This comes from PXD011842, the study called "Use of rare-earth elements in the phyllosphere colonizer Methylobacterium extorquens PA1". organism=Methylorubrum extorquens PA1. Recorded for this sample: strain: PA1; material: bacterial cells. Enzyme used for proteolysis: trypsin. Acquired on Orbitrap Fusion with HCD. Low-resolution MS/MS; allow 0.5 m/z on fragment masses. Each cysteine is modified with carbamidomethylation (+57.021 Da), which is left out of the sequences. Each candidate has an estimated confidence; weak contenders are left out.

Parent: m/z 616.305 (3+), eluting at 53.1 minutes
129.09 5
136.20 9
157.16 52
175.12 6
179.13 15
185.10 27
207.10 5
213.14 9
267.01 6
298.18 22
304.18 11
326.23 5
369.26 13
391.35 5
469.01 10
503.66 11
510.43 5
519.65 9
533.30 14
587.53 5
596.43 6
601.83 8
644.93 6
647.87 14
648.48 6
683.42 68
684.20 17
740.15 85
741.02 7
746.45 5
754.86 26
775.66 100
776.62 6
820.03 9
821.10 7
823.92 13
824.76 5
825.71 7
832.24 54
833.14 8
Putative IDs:
1. ALLAIANDESREMEER [very strong]
Mods: none
Theoretical neutral mass: 1845.8891 Da
Cleavages seen: 9 of 15
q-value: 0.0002
Species: Methylorubrum extorquens
Neutral mass: 1845.893 Da
Annotation:
mz,ion
157.16,a2
175.12,y1
185.10,b2
298.18,b3
304.18,y2
369.26,b4
469.01,y7++
533.30,y8++
647.87,y10++
683.42,y11++
740.15,y12++
775.66,y13++
832.24,y14++